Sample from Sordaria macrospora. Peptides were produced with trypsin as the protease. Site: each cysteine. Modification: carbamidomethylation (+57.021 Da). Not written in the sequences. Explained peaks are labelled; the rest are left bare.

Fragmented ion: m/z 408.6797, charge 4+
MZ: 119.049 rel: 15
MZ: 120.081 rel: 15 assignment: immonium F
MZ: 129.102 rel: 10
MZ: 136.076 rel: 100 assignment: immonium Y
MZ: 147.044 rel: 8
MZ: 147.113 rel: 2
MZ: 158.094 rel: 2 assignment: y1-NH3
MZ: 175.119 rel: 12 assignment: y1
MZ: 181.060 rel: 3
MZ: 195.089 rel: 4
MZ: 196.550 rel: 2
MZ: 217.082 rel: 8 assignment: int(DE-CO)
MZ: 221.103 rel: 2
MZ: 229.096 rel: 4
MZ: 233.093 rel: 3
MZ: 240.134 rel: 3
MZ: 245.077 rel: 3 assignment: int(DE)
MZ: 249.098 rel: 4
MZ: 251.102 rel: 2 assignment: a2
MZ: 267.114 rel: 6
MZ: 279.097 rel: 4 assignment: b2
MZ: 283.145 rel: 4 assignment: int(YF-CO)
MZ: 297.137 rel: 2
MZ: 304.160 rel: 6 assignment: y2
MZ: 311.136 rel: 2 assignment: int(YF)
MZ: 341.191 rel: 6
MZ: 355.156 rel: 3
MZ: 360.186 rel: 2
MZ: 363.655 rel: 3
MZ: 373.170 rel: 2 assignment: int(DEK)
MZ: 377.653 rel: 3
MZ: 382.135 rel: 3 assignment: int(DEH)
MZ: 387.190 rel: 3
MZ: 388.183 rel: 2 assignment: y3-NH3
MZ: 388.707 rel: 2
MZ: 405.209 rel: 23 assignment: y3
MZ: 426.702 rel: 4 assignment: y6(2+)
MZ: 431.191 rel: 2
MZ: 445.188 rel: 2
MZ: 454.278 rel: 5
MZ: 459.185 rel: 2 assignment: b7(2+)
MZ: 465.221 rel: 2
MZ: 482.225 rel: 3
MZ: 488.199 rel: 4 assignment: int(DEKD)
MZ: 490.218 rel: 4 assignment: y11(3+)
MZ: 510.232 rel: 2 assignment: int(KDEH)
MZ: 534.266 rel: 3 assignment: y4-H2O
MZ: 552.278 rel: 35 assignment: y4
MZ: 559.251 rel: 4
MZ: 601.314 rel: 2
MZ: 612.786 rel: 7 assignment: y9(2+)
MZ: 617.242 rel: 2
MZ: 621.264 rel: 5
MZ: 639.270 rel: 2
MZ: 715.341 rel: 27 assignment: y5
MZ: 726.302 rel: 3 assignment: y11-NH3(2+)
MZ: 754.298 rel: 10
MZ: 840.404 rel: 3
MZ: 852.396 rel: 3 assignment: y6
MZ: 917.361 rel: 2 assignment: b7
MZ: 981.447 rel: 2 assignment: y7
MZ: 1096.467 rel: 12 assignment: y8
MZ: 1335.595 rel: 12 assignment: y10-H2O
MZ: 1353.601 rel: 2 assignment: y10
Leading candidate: YDEKDEHYFTER
Posterior probability: 0.99
Other candidates: none
PTMs: none; Calculated mass: 1630.6900 Da; Error: -0.2 ppm; Bond coverage: 11 of 11; Source protein: AAA+ ATPase domain-containing protein (SMACR_09086, A0A8S8ZFV6); Location: 165-176; Neutral mass: 1630.690 Da